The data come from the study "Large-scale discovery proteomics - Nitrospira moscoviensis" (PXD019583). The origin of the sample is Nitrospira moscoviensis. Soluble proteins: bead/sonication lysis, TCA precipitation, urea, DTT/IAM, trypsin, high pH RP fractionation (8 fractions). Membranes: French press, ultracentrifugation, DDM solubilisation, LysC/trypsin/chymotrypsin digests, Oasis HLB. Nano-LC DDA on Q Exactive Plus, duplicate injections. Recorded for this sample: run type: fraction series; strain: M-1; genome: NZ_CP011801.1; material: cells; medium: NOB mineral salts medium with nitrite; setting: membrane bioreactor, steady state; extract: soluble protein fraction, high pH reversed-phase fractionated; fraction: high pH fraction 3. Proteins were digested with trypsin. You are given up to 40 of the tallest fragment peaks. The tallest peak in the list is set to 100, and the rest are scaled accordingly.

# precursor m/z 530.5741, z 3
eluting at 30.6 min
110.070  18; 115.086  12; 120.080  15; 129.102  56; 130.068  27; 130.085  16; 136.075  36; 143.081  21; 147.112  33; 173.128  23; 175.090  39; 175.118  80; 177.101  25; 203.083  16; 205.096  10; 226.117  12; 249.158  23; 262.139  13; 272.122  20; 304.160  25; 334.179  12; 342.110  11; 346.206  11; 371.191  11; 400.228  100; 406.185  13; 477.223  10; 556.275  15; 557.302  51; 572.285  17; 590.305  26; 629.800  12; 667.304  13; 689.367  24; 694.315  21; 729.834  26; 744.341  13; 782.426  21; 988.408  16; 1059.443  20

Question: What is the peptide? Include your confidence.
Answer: MAEDAWNTRDPQR (confident, 99%)

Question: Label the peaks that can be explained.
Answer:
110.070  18 unknown; 115.086  12 unknown; 120.080  15 unknown; 129.102  56 unknown; 130.068  27 unknown; 130.085  16 unknown; 136.075  36 unknown; 143.081  21 unknown; 147.112  33 unknown; 173.128  23 unknown; 175.090  39 a2; 175.118  80 y1; 177.101  25 unknown; 203.083  16 b2; 205.096  10 unknown; 226.117  12 unknown; 249.158  23 unknown; 262.139  13 unknown; 272.122  20 unknown; 304.160  25 unknown; 334.179  12 unknown; 342.110  11 unknown; 346.206  11 unknown; 371.191  11 unknown; 400.228  100 y3; 406.185  13 unknown; 477.223  10 unknown; 556.275  15 unknown; 557.302  51 unknown; 572.285  17 y9²⁺; 590.305  26 unknown; 629.800  12 y10²⁺; 667.304  13 unknown; 689.367  24 unknown; 694.315  21 y11²⁺; 729.834  26 y12²⁺; 744.341  13 unknown; 782.426  21 unknown; 988.408  16 unknown; 1059.443  20 unknown

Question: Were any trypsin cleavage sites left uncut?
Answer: 1 found, after R9.

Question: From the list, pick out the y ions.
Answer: y1, y3, y9, y10, y11 and y12.